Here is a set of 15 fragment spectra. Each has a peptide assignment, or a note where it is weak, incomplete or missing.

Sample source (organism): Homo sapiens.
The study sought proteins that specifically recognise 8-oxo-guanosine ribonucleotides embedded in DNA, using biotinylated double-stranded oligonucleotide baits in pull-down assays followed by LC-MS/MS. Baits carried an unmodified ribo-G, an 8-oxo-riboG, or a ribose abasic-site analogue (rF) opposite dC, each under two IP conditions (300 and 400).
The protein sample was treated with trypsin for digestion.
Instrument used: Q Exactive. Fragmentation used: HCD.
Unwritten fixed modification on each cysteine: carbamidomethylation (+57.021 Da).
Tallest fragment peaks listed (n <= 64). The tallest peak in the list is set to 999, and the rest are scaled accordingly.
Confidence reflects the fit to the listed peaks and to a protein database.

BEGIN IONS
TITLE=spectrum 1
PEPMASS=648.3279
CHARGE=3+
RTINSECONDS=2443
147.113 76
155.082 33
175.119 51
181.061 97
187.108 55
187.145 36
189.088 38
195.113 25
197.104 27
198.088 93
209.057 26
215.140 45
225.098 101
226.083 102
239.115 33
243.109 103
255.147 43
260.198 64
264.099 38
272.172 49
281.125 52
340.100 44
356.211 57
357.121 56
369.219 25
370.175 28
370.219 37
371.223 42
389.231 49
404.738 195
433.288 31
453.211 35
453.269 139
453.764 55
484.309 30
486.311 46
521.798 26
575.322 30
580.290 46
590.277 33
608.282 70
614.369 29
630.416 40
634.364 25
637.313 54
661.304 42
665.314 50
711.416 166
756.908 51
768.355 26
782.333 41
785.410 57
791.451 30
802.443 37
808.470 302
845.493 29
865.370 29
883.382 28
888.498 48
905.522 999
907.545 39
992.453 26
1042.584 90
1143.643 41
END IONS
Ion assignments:
m/z 175.119: y1
m/z 272.172: y2
m/z 486.311: y4
m/z 614.369: y5
m/z 711.416: y6
m/z 356.211: y6 2+
m/z 808.470: y7
m/z 404.738: y7 2+
m/z 905.522: y8
m/z 453.269: y8 2+
m/z 1042.584: y9
m/z 521.798: y9 2+
m/z 1143.643: y10
m/z 756.908: y14 2+
m/z 785.410: y15 2+
m/z 243.109: b2
m/z 665.314: b13 2+
m/z 255.147: y2-NH3
m/z 791.451: y7-NH3
m/z 888.498: y8-NH3
m/z 225.098: b2-H2O
m/z 226.083: b2-NH3
m/z 357.121: b3-NH3
m/z 782.333: b8-H2O
m/z 883.382: b9-H2O
m/z 155.082: int(GP)
m/z 187.145: int(TL-CO)
m/z 195.113: int(PP)
m/z 215.140: int(TL)
m/z 239.115: int(TH)
m/z 370.175: int(PSGQ)
m/z 608.282: int(PSGQTH)
Possible peptides:
1) QNMGPSGQTHPPPQTLPR [0.99]

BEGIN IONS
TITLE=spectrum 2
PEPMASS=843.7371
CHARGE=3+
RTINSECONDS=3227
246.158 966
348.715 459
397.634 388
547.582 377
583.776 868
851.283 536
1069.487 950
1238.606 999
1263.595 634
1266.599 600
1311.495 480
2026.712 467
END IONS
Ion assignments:
m/z 246.158: y2
m/z 1069.487: y11
m/z 583.776: y12 2+
m/z 1263.595: y13
m/z 1266.599: b11
m/z 1238.606: a11
Possible peptides:
1) EEVPRPAEQTEPPPSGTPGPDDAR [0.60]
2) something else [0.40]

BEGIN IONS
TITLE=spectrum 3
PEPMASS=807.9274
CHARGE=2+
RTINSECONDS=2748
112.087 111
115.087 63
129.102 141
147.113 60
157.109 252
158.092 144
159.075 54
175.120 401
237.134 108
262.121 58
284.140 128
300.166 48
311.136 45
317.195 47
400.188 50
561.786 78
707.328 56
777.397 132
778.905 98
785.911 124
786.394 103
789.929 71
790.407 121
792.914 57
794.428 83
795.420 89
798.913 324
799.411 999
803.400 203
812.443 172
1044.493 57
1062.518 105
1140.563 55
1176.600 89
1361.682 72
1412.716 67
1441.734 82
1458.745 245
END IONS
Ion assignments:
m/z 175.120: y1
m/z 317.195: y3
m/z 803.400: y9
m/z 1062.518: y12
m/z 1361.682: y14
m/z 1458.745: y15
m/z 812.443: b7
m/z 157.109: y1-H2O
m/z 158.092: y1-NH3
m/z 300.166: y3-NH3
m/z 237.134: b2-NH3
m/z 794.428: b7-H2O
m/z 795.420: b7-NH3
m/z 561.786: b11-H2O 2+
m/z 798.913: precursor-H2O 2+
m/z 799.411: precursor-NH3 2+
m/z 159.075: int(SA)
m/z 284.140: int(PW)
m/z 112.087: R-NH3 immonium
Possible peptides:
1) RPWLSATPSSGASAAR [0.90]

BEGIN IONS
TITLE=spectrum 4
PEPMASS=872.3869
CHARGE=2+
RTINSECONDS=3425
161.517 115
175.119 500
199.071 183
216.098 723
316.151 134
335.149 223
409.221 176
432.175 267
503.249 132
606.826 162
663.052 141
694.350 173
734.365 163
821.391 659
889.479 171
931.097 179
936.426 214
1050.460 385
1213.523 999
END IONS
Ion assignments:
m/z 175.119: y1
m/z 335.149: y2
m/z 734.365: y6
m/z 821.391: y7
m/z 936.426: y8
m/z 1050.460: y9
m/z 1213.523: y10
m/z 216.098: b2
m/z 432.175: b4
m/z 199.071: b2-NH3
m/z 316.151: int(TDV)
Possible peptides:
1) SQTDVYNDSTNLACR [0.99]

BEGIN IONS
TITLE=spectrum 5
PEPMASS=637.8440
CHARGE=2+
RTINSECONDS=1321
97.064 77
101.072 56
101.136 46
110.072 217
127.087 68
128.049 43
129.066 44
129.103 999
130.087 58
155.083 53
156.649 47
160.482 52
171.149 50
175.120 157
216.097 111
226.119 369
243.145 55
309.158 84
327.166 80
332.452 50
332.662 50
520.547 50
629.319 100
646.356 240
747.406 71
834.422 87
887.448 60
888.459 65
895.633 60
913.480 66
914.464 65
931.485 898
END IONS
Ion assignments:
m/z 175.120: y1
m/z 646.356: y6
m/z 747.406: y7
m/z 834.422: y8
m/z 931.485: y9
m/z 216.097: b2
m/z 629.319: b6
m/z 913.480: y9-H2O
m/z 914.464: y9-NH3
m/z 327.166: b3-NH3
m/z 243.145: int(NK)
Possible peptides:
1) TNKPSTPTTATR [0.99]

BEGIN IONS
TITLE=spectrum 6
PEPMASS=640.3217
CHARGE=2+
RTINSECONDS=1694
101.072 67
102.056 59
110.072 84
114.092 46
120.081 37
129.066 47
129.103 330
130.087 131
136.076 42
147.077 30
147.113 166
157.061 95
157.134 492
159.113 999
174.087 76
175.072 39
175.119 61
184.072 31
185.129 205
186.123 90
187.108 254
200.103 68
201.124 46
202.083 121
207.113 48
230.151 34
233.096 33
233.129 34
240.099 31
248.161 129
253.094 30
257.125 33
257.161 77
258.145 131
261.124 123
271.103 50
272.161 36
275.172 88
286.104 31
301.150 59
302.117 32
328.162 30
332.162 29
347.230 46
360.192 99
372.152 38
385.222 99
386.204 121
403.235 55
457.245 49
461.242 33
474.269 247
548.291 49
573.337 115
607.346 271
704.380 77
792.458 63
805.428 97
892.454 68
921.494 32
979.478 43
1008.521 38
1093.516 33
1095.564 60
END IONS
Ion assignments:
m/z 147.113: y1
m/z 275.172: y2
m/z 403.235: y3
m/z 474.269: y4
m/z 573.337: y5
m/z 704.380: y6
m/z 805.428: y7
m/z 892.454: y8
m/z 979.478: y9
m/z 1093.516: y10
m/z 187.108: b2
m/z 301.150: b3
m/z 129.103: y1-H2O
m/z 130.087: y1-NH3
m/z 257.161: y2-H2O
m/z 258.145: y2-NH3
m/z 385.222: y3-H2O
m/z 386.204: y3-NH3
m/z 457.245: y4-NH3
m/z 159.113: a2
m/z 147.077: int(SS-CO)
m/z 157.061: int(SS-H2O)
m/z 174.087: int(NS-CO)
m/z 175.072: int(SS)
m/z 184.072: int(NS-H2O)
m/z 200.103: int(AQ)
m/z 202.083: int(NS)
m/z 233.096: int(TM)
m/z 257.125: int(QQ)
m/z 328.162: int(AQQ)
m/z 332.162: int(TMV)
m/z 101.072: Q immonium
Possible peptides:
1) SVNSSTMVAQQK [0.99]

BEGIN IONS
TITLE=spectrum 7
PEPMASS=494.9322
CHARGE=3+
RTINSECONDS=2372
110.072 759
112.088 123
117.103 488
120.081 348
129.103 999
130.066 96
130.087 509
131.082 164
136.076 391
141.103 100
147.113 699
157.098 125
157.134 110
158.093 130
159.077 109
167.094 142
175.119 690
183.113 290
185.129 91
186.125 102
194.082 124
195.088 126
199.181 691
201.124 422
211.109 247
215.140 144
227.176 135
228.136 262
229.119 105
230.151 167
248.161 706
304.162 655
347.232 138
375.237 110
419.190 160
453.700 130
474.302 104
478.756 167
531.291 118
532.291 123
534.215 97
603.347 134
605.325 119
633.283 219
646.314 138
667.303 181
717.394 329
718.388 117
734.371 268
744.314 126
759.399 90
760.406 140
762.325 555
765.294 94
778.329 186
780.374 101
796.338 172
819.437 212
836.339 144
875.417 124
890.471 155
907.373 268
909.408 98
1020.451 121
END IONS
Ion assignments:
m/z 147.113: y1
m/z 248.161: y2
m/z 347.232: y3
m/z 819.437: y8
m/z 478.756: y9 2+
m/z 228.136: b2
m/z 129.103: y1-H2O
m/z 130.087: y1-NH3
m/z 230.151: y2-H2O
m/z 211.109: b2-NH3
m/z 110.072: H immonium
Possible peptides:
1) VQELGHGCAALVTK [0.90]

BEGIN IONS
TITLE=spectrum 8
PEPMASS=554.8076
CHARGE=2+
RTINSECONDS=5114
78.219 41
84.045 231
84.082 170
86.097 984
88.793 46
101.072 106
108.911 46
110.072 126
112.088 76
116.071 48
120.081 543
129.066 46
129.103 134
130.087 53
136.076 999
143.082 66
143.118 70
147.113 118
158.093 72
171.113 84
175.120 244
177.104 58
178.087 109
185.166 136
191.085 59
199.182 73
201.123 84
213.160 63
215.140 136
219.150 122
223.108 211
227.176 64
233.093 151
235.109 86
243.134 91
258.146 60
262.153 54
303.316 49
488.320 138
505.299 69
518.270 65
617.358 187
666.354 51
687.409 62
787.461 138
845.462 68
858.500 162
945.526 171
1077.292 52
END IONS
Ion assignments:
m/z 175.120: y1
m/z 262.153: y2
m/z 488.320: y4
m/z 617.358: y5
m/z 787.461: y7
m/z 858.500: y8
m/z 945.526: y9
m/z 158.093: y1-NH3
m/z 233.093: b2-H2O
m/z 223.108: a2
m/z 101.072: int(AG-CO)
m/z 129.066: int(AG)
m/z 143.118: int(GL-CO)
m/z 171.113: int(GL)
m/z 201.123: int(LS)
m/z 215.140: int(LE-CO)
m/z 227.176: int(LL)
m/z 243.134: int(LE)
m/z 84.045: E-H2O immonium
m/z 86.097: L/I immonium
m/z 136.076: Y immonium
Possible peptides:
1) YSAGLELLSR [0.99]

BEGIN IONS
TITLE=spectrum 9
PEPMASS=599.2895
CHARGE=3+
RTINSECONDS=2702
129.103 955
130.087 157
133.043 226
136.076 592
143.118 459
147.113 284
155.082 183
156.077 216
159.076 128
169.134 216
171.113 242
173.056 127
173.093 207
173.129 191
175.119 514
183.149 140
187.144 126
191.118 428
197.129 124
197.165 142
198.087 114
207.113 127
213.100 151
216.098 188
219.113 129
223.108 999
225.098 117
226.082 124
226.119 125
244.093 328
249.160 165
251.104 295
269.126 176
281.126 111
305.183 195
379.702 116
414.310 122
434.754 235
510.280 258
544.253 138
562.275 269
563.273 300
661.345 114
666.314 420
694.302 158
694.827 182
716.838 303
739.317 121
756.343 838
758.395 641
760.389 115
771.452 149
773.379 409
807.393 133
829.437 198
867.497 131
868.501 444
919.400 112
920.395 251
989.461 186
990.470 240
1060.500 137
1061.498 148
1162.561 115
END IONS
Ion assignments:
m/z 175.119: y1
m/z 666.314: y11 2+
m/z 716.838: y12 2+
m/z 773.379: y13 2+
m/z 251.104: b2
m/z 694.827: b12-H2O 2+
m/z 223.108: a2
m/z 136.076: Y immonium
Possible peptides:
1) SYLTPVRDEESESQR [0.90]

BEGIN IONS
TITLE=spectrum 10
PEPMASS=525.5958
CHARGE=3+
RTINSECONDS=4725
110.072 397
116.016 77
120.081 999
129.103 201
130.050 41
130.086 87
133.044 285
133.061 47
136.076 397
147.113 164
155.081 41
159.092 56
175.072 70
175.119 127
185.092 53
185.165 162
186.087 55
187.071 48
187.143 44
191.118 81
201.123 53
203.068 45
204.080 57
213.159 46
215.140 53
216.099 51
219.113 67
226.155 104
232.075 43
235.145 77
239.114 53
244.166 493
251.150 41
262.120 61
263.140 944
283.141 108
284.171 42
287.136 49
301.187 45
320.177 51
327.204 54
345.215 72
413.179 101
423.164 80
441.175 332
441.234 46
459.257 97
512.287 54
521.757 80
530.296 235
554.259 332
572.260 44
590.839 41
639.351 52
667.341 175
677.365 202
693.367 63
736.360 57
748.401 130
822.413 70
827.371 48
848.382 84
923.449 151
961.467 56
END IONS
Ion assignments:
m/z 147.113: y1
m/z 244.166: y2
m/z 345.215: y3
m/z 459.257: y4
m/z 530.296: y5
m/z 677.365: y6
m/z 748.401: y7
m/z 203.068: b2
m/z 441.175: b4
m/z 554.259: b5
m/z 667.341: b6
m/z 827.371: b7
m/z 129.103: y1-H2O
m/z 130.086: y1-NH3
m/z 226.155: y2-H2O
m/z 327.204: y3-H2O
m/z 512.287: y5-H2O
m/z 423.164: b4-H2O
m/z 175.072: a2
m/z 413.179: a4
m/z 639.351: a6
m/z 186.087: int(AN)
m/z 191.118: int(AF-CO)
m/z 204.080: int(CA-CO)
m/z 216.099: int(NT)
m/z 219.113: int(AF)
m/z 232.075: int(CA)
m/z 239.114: int(TH)
m/z 251.150: int(HL)
m/z 287.136: int(ANT)
m/z 110.072: H immonium
m/z 120.081: F immonium
m/z 133.044: C(cam) immonium
Possible peptides:
1) DSTHLICAFANTPK [0.99]

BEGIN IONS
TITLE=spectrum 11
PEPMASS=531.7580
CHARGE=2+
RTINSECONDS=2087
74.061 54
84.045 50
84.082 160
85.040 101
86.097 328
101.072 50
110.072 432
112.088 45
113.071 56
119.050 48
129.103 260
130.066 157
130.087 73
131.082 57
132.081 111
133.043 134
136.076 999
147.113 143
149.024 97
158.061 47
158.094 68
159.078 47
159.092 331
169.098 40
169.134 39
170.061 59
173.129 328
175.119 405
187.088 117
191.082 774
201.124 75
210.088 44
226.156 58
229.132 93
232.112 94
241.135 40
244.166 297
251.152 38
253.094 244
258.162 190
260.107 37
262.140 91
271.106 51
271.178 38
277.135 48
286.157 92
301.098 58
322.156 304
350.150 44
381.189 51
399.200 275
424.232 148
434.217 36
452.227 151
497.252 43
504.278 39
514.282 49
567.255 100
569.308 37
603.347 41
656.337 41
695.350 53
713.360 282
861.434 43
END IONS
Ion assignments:
m/z 147.113: y1
m/z 262.140: y2
m/z 399.200: y3
m/z 569.308: y5
m/z 656.337: y6
m/z 713.360: y7
m/z 350.150: b2
m/z 129.103: y1-H2O
m/z 130.087: y1-NH3
m/z 381.189: y3-H2O
m/z 695.350: y7-H2O
m/z 322.156: a2
m/z 84.082: K-NH3 immonium
m/z 86.097: L/I immonium
m/z 110.072: H immonium
m/z 136.076: Y immonium
m/z 159.092: W immonium
Possible peptides:
1) YWGSGLHDK [0.99]

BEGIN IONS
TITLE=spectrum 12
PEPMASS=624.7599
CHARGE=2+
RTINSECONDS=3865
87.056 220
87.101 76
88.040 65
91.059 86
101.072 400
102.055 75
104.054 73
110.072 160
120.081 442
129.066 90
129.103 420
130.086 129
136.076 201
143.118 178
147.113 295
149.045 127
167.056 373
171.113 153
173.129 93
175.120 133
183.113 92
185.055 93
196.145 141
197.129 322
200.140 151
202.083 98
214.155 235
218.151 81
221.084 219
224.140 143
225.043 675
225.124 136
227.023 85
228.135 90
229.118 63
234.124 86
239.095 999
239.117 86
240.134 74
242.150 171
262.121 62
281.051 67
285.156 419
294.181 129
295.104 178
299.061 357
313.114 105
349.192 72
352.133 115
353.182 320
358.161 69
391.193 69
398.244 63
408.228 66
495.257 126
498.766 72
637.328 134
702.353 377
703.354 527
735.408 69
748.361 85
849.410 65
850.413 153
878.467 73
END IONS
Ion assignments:
m/z 147.113: y1
m/z 218.151: y2
m/z 349.192: y3
m/z 129.103: y1-H2O
m/z 130.086: y1-NH3
m/z 200.140: y2-H2O
m/z 88.040: a1
m/z 202.083: a2
m/z 87.056: N immonium
m/z 104.054: M immonium
m/z 136.076: Y immonium
Possible peptides:
1) DNSTMGYMMAK [0.30]
2) something else [0.70]

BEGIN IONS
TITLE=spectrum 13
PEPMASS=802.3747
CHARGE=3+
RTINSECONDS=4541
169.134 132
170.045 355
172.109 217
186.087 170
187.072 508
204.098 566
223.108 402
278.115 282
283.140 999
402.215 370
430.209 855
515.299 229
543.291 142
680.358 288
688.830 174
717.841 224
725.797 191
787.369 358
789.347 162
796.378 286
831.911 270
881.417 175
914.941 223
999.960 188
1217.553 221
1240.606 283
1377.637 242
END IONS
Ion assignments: no ion series assigned
Possible peptides: unidentified

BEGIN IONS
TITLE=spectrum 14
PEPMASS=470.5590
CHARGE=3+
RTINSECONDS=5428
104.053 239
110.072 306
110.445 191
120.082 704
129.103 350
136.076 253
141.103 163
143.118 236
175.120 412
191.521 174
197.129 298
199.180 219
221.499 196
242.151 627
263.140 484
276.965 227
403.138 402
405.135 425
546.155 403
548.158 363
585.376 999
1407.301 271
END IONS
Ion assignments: no ion series assigned
Possible peptides: no peptide assigned

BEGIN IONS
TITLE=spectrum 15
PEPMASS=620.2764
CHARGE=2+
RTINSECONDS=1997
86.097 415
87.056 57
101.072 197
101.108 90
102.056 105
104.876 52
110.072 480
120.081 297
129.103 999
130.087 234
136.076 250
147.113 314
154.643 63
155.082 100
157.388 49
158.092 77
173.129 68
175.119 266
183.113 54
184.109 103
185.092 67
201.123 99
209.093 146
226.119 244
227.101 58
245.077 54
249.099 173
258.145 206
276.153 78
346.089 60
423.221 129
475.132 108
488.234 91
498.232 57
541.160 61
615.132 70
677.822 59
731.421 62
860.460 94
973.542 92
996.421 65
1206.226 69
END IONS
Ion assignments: no ion series assigned
Possible peptides: no confident match